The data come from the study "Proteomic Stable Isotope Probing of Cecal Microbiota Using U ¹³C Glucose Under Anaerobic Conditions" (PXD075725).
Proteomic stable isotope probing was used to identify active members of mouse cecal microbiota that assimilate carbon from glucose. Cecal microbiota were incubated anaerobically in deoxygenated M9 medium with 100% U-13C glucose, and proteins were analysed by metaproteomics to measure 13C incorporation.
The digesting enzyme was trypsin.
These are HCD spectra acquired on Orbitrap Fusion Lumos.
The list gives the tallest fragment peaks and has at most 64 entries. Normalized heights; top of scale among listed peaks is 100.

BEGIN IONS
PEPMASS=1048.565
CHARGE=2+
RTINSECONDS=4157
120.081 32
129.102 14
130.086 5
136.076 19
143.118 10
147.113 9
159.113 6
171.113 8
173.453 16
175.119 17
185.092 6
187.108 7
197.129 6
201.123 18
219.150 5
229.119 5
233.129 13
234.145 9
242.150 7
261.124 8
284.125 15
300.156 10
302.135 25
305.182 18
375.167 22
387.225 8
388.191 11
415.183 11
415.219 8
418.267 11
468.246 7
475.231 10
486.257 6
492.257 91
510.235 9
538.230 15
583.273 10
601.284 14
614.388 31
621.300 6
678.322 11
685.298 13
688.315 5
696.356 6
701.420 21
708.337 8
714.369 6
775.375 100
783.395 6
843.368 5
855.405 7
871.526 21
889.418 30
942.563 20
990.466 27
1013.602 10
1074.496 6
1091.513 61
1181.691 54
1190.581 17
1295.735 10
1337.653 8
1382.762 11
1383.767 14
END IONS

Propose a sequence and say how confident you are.
* SVDIADLSNPAAAGLSPVIASK 0.99

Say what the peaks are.
y13 (1181.691), y6 (614.388), b3 (302.135), y7 (701.420), y9 (871.526), y10 (942.563), y3 (305.182), b3-H2O (284.125), b6 (601.284), y15 M+1 (1383.767), y1-H2O (129.102), y4 (418.267), y15 (1382.762), internal-DIAD (415.183), internal-DIA (300.156), b6-H2O (583.273), y11 (1013.602), y14 (1295.735), y1 (147.113), y2 (234.145), a4 (387.225), b4 (415.219), b5-H2O (468.246), internal-AGL (242.150), b2 (187.108), b7 (714.369), a2 (159.113), b7-H2O (696.356), b5 (486.257), b8-H2O (783.395), y1-NH3 (130.086)

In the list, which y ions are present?
y1, y2, y3, y4, y6, y7, y9, y10, y11, y13, y14 and y15.